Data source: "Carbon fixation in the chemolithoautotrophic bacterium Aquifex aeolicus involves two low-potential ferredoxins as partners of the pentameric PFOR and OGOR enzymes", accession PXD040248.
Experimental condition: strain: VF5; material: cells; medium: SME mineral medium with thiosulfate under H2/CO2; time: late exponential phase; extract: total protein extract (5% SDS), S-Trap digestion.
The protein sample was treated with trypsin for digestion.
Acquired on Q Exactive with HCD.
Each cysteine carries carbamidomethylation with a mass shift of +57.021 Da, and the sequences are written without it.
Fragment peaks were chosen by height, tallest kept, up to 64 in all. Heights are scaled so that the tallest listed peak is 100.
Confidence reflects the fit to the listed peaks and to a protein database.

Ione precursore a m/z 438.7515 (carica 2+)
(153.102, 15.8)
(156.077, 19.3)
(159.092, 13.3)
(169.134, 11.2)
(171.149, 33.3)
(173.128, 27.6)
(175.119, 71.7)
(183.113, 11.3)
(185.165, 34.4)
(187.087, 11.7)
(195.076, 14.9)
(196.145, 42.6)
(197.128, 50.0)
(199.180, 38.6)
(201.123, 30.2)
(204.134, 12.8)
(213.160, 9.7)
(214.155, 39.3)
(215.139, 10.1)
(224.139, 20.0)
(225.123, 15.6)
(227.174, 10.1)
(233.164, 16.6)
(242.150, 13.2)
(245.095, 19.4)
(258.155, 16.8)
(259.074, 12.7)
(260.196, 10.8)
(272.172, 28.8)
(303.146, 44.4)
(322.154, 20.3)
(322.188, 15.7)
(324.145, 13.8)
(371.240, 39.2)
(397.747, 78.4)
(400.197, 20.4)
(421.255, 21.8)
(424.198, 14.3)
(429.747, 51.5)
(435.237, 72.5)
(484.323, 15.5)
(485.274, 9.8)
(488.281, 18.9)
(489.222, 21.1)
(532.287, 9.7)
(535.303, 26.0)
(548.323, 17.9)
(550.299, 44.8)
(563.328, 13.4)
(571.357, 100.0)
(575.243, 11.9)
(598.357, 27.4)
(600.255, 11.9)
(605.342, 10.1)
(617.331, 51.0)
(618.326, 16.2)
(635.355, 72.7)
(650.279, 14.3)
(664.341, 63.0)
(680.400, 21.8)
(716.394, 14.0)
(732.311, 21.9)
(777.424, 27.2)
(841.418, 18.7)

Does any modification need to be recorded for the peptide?
Yes; oxidation on M6.

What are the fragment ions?
  175.119 y1+
  322.154 y2+
  435.237 y3+
  548.323 y4+
  635.355 y5+
  242.150 b2+
  258.155 y2-CH4SO+
  371.240 y3-CH4SO+
  484.323 y4-CH4SO+
  571.357 y5-CH4SO+
  618.326 y5-NH3+
  224.139 b2-H2O+
  225.123 b2-NH3+
  214.155 a2+
  429.747 precursor-H2O++

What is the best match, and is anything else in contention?
QLSLLM(+15.99)R (confident)

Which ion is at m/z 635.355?
m/z 635.355 is labelled y5+, which refers to the last 5 residues (SLLMR), charge 1+.

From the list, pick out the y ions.
y1, y2, y3, y4 and y5.

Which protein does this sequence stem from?
ATP synthase subunit alpha (atpA, O66907), residues 273 to 279.

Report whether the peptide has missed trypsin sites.
No, none.